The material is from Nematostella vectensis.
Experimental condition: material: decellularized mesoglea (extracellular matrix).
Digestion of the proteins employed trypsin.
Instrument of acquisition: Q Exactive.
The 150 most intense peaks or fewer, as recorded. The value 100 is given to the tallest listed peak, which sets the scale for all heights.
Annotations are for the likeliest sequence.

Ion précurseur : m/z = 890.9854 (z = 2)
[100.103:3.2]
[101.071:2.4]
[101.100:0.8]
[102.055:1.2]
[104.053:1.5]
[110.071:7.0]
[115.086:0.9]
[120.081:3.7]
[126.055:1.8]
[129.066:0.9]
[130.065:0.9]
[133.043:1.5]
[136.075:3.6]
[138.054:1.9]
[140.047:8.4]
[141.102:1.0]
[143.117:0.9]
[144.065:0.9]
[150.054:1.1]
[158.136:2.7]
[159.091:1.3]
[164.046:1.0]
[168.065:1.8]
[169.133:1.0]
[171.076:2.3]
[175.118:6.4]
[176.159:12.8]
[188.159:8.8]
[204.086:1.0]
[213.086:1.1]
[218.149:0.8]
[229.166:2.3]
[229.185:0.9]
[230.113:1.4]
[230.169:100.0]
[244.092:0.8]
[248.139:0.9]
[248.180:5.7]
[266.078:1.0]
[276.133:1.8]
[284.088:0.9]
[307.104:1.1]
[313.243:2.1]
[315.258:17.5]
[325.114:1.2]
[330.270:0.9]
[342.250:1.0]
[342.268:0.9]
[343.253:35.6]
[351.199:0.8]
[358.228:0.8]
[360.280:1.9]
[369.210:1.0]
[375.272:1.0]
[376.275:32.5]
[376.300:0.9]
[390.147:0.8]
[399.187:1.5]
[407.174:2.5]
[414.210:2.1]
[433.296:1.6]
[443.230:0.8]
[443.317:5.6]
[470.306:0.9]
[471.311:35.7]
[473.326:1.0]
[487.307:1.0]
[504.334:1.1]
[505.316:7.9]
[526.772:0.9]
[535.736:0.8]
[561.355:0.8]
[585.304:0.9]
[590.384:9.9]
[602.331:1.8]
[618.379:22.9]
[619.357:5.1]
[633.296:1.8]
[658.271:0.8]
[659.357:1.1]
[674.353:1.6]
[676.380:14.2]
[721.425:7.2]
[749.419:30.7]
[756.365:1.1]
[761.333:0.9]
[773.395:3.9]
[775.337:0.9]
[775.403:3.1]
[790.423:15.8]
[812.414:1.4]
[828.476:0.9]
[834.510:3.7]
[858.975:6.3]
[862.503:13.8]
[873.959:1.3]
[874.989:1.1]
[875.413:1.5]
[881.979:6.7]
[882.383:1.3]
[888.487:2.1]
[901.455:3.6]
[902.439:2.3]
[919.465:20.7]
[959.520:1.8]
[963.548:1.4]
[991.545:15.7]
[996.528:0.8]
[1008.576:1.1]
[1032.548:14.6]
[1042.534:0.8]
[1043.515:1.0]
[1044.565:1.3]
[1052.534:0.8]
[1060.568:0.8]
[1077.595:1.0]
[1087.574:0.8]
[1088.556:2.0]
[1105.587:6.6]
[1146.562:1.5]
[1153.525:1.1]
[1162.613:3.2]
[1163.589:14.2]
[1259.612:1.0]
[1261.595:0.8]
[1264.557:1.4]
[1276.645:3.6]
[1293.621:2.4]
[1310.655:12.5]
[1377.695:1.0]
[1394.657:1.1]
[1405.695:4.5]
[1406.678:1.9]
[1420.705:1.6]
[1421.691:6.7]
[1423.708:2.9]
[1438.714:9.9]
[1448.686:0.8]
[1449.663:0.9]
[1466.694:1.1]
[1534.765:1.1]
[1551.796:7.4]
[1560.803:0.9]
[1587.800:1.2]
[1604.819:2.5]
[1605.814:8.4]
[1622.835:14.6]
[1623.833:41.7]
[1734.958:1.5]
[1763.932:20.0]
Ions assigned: y(1) +K[TMT6plex] = 376.275, y(2) +E = 505.316, y(3) +N = 619.357, y(4) +G = 676.380, y(5) +N = 790.423, y(6) +E = 919.465, y(7) +I = 1032.548, y(8) +M = 1163.589, y(9) +F = 1310.655, y(10) +Q = 1438.714, b(1) +[TMT6plex]-L = 343.253, b(2) +Q = 471.311, b(3) +F = 618.379, b(4) +M = 749.419, b(5) +I = 862.503, b(6) +E = 991.545, b(7) +N = 1105.587, b(8) +G = 1162.613, b(9) +N = 1276.645, b(10) +E = 1405.695, y(2)-H2O = 487.307, y(3)-NH3 = 602.331, y(4)-NH3 = 659.357, y(5)-NH3 = 773.395, y(6)-H2O = 901.455, y(6)-NH3 = 902.439, y(8)-NH3 = 1146.562, y(9)-NH3 = 1293.621, y(10)-H2O = 1420.705, y(10)-NH3 = 1421.691, b(7)-H2O = 1087.574, b(7)-NH3 = 1088.556, a(1) = 315.258, a(2) = 443.317, a(3) = 590.384, a(4) = 721.425, a(5) = 834.510, a(6) = 963.548, a(7) = 1077.595, a(10) = 1377.695, p-H2O²⁺ = 881.979, internal EN = 244.092, internal QF-CO = 248.139, internal QF = 276.133, internal QFM = 407.174, immonium Q = 101.071, immonium E = 102.055, immonium M = 104.053, immonium F = 120.081, whole tag = 230.169
Leading candidate: [TMT6plex]-LQFMIENGNEK[TMT6plex] - confident, 99%
Chemical formula: C73[13C]8H131N17[15N]2O23S
Error: -1.8 ppm
Intensity explained: 66%
Backbone bonds with an ion: 10 of 10
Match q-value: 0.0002
Protein match: Uncharacterized protein (NEMVEDRAFT_v1g85128, A7RKJ9)
Taxon: Nematostella vectensis